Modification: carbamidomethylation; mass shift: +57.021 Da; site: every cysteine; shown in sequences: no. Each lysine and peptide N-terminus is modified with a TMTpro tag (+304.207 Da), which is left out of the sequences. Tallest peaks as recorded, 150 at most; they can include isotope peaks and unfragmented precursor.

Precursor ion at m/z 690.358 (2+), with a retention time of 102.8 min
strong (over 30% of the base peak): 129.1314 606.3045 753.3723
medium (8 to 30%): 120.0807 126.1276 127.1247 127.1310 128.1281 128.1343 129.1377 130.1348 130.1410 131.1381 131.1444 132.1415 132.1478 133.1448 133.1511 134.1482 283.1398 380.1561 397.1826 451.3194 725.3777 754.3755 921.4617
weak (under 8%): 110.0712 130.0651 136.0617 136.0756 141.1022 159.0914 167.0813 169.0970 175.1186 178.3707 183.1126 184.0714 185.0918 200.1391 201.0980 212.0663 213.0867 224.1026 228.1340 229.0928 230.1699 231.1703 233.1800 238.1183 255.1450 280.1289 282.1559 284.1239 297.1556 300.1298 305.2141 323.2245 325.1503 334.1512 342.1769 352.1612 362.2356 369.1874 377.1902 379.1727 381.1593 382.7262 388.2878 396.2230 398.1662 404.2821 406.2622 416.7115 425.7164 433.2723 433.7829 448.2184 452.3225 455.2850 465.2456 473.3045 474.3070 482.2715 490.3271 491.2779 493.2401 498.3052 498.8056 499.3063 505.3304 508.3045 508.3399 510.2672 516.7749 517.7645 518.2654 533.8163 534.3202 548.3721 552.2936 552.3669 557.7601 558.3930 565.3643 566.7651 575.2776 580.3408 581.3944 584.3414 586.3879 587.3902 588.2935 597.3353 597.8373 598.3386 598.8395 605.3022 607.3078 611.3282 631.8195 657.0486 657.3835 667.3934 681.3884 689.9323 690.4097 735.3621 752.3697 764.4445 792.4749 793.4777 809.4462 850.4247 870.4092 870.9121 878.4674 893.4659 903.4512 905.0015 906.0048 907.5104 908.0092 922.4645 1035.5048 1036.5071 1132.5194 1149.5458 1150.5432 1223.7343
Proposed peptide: GEDFPANNIV 0.99
Mods: only the fixed ones; Formula: C55[13C]7H95N13[15N]2O20; Calculated mass: 1378.7053 Da; Share of listed intensity explained: 73%; Bonds covered: 8 of 9; Taxon: Mus musculus; Cleavage: one end was not made by the enzyme; Order taken from the database: I9-V10
Marked peaks: F immonium (120.0807), reporter ion (126.1276), reporter ion (127.1247), reporter ion (127.1310), reporter ion (128.1281), reporter ion (128.1343), reporter ion (129.1314), reporter ion (129.1377), reporter ion (130.1348), reporter ion (130.1410), reporter ion (131.1381), reporter ion (131.1444), reporter ion (132.1415), reporter ion (132.1478), reporter ion (133.1448), reporter ion (133.1511), reporter ion (134.1482), PA-CO internal (141.1022), PA internal (169.0970), NI-CO internal (200.1391), NN-CO internal (201.0980), NI internal (228.1340), NN internal (229.0928), y2 (231.1703), PAN internal (283.1398), ANN internal (300.1298), intact tag (305.2141), NNI internal (342.1769), b1 (362.2356), PANN internal (397.1826), b2 (491.2779), PANNI internal (510.2672), b3-H2O (588.2935), b3 (606.3045), b3 M+1 (607.3078), a4 (725.3777), b4-H2O (735.3621), b4 (753.3723), b4 M+1 (754.3755), b5 (850.4247), a6 (893.4659), b6-H2O (903.4512), b6 (921.4617), b6 M+1 (922.4645), b7 (1035.5048), b7 M+1 (1036.5071), b8-NH3 (1132.5194), b8 (1149.5458), b8 M+1 (1150.5432)

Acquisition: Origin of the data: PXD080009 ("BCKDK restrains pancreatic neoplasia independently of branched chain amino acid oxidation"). Species sampled: Mus musculus. Experimental condition: material: pancreas tissue; extract: phosphopeptide enrichment (Fe-NTA). Enzyme used for proteolysis: trypsin. Note that the data were acquired on Orbitrap Fusion Lumos with HCD fragmentation.